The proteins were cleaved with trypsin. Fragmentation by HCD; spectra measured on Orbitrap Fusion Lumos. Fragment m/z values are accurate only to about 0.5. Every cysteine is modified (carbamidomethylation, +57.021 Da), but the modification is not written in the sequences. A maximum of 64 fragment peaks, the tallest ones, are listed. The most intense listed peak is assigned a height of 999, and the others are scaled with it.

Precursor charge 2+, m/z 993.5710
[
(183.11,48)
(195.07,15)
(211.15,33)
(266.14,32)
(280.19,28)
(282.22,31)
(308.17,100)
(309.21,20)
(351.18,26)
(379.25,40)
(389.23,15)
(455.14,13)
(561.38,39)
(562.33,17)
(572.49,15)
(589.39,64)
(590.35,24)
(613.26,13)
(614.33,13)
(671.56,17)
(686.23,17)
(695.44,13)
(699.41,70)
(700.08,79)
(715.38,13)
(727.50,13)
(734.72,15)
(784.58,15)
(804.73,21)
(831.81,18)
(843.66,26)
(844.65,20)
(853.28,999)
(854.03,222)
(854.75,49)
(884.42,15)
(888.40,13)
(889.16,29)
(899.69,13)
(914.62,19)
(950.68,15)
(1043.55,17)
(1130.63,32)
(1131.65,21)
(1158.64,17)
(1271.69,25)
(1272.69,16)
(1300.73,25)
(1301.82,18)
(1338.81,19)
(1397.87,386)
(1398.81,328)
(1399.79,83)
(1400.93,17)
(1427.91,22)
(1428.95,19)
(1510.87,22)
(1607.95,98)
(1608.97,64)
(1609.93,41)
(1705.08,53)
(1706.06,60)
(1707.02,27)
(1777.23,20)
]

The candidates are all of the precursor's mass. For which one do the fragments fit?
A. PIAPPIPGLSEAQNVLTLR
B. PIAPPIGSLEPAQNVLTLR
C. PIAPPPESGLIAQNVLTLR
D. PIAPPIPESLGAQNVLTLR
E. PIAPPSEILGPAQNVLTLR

Answer: A, PIAPPIPGLSEAQNVLTLR. Totals of matched b and y ions: 21 for A, 17 for B, 14 for C, 19 for D and 14 for E.

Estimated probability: 0.99
Assigned peaks: 183.11 a2 | 211.15 b2 | 282.22 b3 | 351.18 a4 | 379.25 b4 | 389.23 y3 | 561.38 a6 | 589.39 b6 | 590.35 b6+i | 699.41 y13²⁺ | 804.73 y15²⁺ | 843.66 y7 | 853.28 y16²⁺ | 914.62 y8 | 1130.63 y10 | 1131.65 y10+i | 1271.69 b13 | 1272.69 b13+i | 1300.73 y12 | 1301.82 y12+i | 1397.87 y13 | 1398.81 y13+i | 1510.87 y14 | 1607.95 y15 | 1608.97 y15+i | 1705.08 y16 | 1706.06 y16+i